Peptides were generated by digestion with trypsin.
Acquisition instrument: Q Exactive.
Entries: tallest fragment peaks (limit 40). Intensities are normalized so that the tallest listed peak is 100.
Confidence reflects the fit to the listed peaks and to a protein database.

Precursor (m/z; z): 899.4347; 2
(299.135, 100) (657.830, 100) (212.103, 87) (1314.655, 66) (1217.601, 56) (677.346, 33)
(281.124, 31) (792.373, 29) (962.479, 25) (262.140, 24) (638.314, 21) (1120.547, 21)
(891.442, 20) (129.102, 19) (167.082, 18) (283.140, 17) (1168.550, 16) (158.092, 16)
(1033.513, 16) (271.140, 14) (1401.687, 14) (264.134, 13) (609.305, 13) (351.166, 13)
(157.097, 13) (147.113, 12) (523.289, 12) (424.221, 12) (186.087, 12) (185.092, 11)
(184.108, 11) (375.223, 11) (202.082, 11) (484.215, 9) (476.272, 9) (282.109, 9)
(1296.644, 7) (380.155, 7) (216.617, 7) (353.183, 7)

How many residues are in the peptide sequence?
The peptide has 18 residues.

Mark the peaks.
147.113  y1 +K
262.140  y2 +D
375.223  y3 +L
476.272  y4 +T
677.346  y6 +SN
792.373  y7 +D
891.442  y8 +V
962.479  y9 +A
1033.513  y10 +A
1120.547  y11 +S
1217.601  y12 +P
609.305  y12++
1314.655  y13 +P
657.830  y13++
1401.687  y14 +S
186.087  b2 +NA
283.140  b3 +P
484.215  b5 +NS
129.102  y1-H2O
1296.644  y13-H2O
380.155  b4-NH3
158.092  a2
157.097  internal SP-CO
167.082  internal SP-H2O
184.108  internal PN-CO
185.092  internal SP
202.082  internal NS
212.103  internal PN
281.124  internal PNS-H2O
299.135  internal PNS
353.183  internal PPSA
424.221  internal PPSAA
523.289  internal PPSAAV

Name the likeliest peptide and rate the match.
NAPNSPPSAAVDSNTLDK
Confidence in the match: confident

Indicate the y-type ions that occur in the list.
y1, y2, y3, y4, y6, y7, y8, y9, y10, y11, y12, y13 and y14.